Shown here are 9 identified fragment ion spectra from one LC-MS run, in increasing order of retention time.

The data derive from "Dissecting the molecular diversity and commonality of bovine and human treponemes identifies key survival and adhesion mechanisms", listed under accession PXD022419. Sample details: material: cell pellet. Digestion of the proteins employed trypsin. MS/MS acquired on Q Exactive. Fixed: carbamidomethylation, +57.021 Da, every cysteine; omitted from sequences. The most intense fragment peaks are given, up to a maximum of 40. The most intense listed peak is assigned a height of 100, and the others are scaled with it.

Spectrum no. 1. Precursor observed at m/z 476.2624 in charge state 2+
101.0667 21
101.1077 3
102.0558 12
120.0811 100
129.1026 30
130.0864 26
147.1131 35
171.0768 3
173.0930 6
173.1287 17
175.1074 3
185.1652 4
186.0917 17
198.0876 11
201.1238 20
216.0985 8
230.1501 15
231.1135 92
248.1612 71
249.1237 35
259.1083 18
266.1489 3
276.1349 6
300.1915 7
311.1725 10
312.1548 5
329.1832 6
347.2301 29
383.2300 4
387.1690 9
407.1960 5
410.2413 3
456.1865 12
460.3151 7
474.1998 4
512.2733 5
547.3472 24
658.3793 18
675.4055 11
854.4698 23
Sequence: EFQSIVTK (near certain)
Assignments:
120.0811  imm F
248.1612  y2
249.1237  a2
147.1131  y1
129.1026  y1-18
347.2301  y3
130.0864  y1-17
547.3472  y5
201.1238  internal-SI
259.1083  b2-18
658.3793  y6-17
173.1287  internal-SI-28
230.1501  y2-18
102.0558  a1
675.4055  y6
198.0876  internal-QS-18
311.1725  internal-QSI-18
387.1690  b3-18
216.0985  internal-QS
300.1915  internal-SIV
460.3151  y4
276.1349  internal-FQ
329.1832  internal-QSI
474.1998  b4-18
101.1077  imm K

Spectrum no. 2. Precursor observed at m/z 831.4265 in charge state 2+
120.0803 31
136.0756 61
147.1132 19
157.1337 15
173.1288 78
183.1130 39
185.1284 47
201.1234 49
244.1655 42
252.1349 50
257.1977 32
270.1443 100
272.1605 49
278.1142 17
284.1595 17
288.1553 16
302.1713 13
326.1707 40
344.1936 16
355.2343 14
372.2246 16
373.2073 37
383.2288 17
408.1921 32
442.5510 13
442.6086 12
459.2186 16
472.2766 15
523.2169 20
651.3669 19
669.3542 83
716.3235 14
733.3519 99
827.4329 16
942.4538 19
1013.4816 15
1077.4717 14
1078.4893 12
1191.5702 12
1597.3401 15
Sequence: VTSIALADGTPLDM[+15.9949]NK (near certain)
Assignments:
270.1443  b3-18
733.3519  y6
669.3542  y6-64
173.1288  a2
201.1234  b2
272.1605  internal-SIA
185.1284  internal-IA
326.1707  internal-PLD
183.1130  b2-18
373.2073  internal-TSIA
408.1921  y3
523.2169  y4
942.4538  y9-64
147.1132  y1
284.1595  internal-TSI-18
383.2288  b4-18
288.1553  b3
459.2186  y4-64
344.1936  y3-64
157.1337  internal-IA-28
472.2766  b5
716.3235  y6-17
302.1713  internal-TSI

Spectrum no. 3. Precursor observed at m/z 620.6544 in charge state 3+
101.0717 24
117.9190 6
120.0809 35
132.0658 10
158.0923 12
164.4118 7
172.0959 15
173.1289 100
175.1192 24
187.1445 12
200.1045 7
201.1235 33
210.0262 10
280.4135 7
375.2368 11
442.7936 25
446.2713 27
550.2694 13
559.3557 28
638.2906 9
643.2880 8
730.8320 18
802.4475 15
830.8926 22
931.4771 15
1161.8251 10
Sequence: TVNAQAASSVENELASIR (very likely)
Assignments:
173.1289  a2
201.1235  b2
559.3557  y5
446.2713  y4
175.1192  y1
101.0717  imm Q
802.4475  y7
931.4771  y8
158.0923  y1-17
375.2368  y3
200.1045  internal-AQ

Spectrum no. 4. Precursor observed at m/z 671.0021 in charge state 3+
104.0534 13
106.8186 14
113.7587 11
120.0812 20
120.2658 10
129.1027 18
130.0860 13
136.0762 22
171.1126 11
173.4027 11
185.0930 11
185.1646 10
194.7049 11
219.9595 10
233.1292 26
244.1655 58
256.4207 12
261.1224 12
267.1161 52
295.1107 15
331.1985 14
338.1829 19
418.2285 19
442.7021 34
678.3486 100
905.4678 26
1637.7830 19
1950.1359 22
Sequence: MYNPSTGELLGAVPYSSPK (very likely)
Assignments:
678.3486  y6
244.1655  y2
267.1161  a2
233.1292  internal-PY-28
905.4678  y9
136.0762  imm Y
418.2285  y4
129.1027  y1-18
295.1107  b2
331.1985  y3
130.0860  y1-17
104.0534  imm M
261.1224  internal-PY
171.1126  internal-LG
185.0930  internal-PS

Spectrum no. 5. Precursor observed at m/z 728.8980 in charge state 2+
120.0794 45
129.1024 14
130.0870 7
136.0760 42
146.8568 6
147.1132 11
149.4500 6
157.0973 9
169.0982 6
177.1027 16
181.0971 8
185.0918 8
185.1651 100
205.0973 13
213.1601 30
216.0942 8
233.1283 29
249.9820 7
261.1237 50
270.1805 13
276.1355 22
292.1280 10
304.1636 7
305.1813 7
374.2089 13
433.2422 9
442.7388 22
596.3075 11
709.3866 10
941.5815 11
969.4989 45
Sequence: LVGFAPYIYQSAK (near certain)
Assignments:
185.1651  a2
261.1237  internal-PY
120.0794  imm F
969.4989  y8
136.0760  imm Y
213.1601  b2
233.1283  internal-PY-28
276.1355  internal-GFA
177.1027  internal-GF-28
129.1024  y1-18
374.2089  internal-PYI
205.0973  internal-GF
270.1805  b3
147.1132  y1
596.3075  y5
292.1280  internal-YQ
709.3866  y6
433.2422  y4
157.0973  internal-VG
130.0870  y1-17
304.1636  internal-VGF
305.1813  y3
169.0982  internal-AP

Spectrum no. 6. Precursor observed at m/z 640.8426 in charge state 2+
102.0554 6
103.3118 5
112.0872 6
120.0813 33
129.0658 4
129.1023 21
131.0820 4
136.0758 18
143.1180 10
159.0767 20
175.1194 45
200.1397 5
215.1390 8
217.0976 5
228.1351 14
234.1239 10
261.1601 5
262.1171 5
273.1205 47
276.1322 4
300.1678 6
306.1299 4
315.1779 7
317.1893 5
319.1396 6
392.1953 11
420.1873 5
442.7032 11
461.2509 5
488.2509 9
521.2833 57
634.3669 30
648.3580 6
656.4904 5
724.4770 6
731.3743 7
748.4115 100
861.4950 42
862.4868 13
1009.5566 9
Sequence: TGNFLNIGFAAR (near certain)
Assignments:
748.4115  y7
521.2833  y5
273.1205  b3
175.1194  y1
861.4950  y8
120.0813  imm F
634.3669  y6
159.0767  b2
228.1351  internal-LN
392.1953  a4
234.1239  internal-NF-28
300.1678  y3-17
112.0872  imm R-17
319.1396  internal-GNF
420.1873  b4
262.1171  internal-NF
200.1397  internal-LN-28
261.1601  internal-FL
276.1322  internal-GFA
131.0820  a2

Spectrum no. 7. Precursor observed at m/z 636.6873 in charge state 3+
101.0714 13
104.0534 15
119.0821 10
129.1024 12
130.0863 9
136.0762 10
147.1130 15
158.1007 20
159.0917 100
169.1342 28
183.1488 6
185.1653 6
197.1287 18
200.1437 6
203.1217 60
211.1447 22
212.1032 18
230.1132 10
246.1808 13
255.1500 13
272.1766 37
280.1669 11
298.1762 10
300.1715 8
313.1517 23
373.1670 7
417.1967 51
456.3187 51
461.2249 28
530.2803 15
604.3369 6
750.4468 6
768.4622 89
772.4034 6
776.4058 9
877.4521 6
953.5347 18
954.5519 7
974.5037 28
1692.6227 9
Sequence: MVWIPVTQGGAPNTPLVK (very likely)
Assignments:
159.0917  imm W
768.4622  y7
203.1217  a2
417.1967  b3
456.3187  y4
272.1766  internal-WI-28
169.1342  internal-PV-28
313.1517  internal-PNT
211.1447  internal-IP
212.1032  internal-PN
197.1287  internal-PV
953.5347  y10
530.2803  b4
147.1130  y1
104.0534  imm M
246.1808  y2
101.0714  imm Q
129.1024  y1-18
280.1669  internal-PVT-18
298.1762  internal-PVT
230.1132  internal-TQ
130.0863  y1-17
300.1715  internal-WI
750.4468  y7-18
183.1488  internal-IP-28

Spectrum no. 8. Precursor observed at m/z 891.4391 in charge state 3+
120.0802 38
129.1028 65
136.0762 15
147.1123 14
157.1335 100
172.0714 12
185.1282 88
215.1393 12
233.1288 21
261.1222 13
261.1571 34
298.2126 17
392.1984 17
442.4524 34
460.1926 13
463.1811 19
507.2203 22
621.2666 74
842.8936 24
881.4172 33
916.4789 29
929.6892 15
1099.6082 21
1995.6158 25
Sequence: ALLESQTLKDMPYSDVFINDMNK (very likely)
Assignments:
157.1335  a2
185.1282  b2
621.2666  y5
129.1028  y1-18
120.0802  imm F
261.1571  y2
881.4172  y7
507.2203  y4
1099.6082  b10
233.1288  internal-PY-28
463.1811  internal-PYSD
392.1984  y3
298.2126  b3
136.0762  imm Y
147.1123  y1
261.1222  internal-PY
215.1393  internal-TL

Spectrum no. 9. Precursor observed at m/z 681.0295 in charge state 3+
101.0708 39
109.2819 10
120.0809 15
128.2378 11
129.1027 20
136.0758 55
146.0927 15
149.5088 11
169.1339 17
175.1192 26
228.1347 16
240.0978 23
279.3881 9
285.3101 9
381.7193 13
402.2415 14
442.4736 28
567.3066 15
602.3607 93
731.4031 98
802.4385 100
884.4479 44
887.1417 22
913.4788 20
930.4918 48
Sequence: KDLNLNDAVQQAESLINR (very likely)
Assignments:
802.4385  y7
731.4031  y6
602.3607  y5
930.4918  y8
884.4479  b8
101.0708  imm Q
175.1192  y1
913.4788  y8-17
228.1347  internal-LN
567.3066  b5-17
402.2415  y3